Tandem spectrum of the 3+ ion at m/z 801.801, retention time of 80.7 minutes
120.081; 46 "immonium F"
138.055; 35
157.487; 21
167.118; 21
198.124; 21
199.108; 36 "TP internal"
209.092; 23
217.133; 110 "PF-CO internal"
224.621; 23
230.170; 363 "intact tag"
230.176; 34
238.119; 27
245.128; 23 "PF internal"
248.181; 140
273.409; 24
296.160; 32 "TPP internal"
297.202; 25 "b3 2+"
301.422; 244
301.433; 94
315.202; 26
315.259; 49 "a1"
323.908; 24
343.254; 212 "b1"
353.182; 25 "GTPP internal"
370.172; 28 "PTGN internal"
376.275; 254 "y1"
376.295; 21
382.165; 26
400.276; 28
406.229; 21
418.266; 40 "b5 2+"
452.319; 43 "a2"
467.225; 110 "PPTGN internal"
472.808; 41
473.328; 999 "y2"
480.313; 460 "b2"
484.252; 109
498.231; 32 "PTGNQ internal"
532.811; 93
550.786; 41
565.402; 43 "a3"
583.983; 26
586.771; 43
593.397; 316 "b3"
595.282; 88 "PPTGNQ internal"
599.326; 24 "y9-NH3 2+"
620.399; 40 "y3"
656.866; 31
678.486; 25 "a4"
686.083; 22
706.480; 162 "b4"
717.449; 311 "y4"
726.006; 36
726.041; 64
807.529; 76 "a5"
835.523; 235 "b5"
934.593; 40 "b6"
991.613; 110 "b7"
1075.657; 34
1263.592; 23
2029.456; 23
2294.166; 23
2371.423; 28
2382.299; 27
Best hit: [TMT6plex]-LHIIEVGTPPTGNQPFPK[TMT6plex]
Conf.: confident
Molecular formula: C106[13C]8H181N25[15N]2O29; Monoisotopic mass: 2402.3728 Da; Neutral mass: 2402.381 Da; Stretches of unproven order: T8-Q14

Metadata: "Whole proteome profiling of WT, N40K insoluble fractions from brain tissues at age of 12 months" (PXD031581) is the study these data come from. Taxonomy: Mus musculus. The protein sample was treated with trypsin for digestion. The fragmentation method was HCD, and the measurements were made on Q Exactive HF.